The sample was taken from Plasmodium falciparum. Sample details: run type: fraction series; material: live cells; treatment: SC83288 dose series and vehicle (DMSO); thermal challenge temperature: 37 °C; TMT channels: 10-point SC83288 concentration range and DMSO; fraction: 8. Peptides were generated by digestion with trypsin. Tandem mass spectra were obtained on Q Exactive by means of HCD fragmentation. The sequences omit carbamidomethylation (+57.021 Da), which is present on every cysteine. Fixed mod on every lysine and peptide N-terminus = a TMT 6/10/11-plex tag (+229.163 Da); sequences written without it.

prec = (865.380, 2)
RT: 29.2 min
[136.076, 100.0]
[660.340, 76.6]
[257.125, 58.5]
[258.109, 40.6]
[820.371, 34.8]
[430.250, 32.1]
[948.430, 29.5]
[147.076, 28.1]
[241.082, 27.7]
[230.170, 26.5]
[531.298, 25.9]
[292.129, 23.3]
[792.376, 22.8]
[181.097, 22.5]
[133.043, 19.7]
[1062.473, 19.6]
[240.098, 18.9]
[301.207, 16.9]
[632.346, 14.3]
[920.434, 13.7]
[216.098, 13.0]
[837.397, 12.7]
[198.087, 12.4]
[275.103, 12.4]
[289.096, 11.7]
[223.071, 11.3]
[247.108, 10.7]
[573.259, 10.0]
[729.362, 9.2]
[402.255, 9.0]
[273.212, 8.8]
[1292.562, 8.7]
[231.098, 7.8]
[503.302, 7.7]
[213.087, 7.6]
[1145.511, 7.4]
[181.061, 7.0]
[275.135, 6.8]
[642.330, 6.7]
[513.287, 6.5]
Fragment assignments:
y1 +Q: 147.08
y2 +Q: 275.14
b1 +A: 301.21
b2 +E: 430.25
b3 +T: 531.30
b4 +E: 660.34
b5 +C: 820.37
b6 +Q: 948.43
b7 +N: 1062.47
b9 +TE: 1292.56
y2-H2O: 257.13
y2-NH3: 258.11
b3-H2O: 513.29
b4-H2O: 642.33
b8-H2O: 1145.51
a1: 273.21
a2: 402.26
a3: 503.30
a4: 632.35
a5: 792.38
a6: 920.43
internal-NT-H2O: 198.09
internal-ET-H2O: 213.09
internal-NT: 216.10
internal-ET: 231.10
internal-CQ: 289.10
internal-YQ: 292.13
imm. C(cam): 133.04
imm. Y: 136.08
tag ion: 230.17
Suggested sequence: AETECQNTEYQQ
Posterior probability: 99%
Explained intensity: 83%
Backbone bonds with an ion: 10 of 11
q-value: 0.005
Protein's organism: Homo sapiens
Neutral mass: 1728.745 Da
Specificity: one end was not made by the enzyme
Stretches of unproven order: T8-E9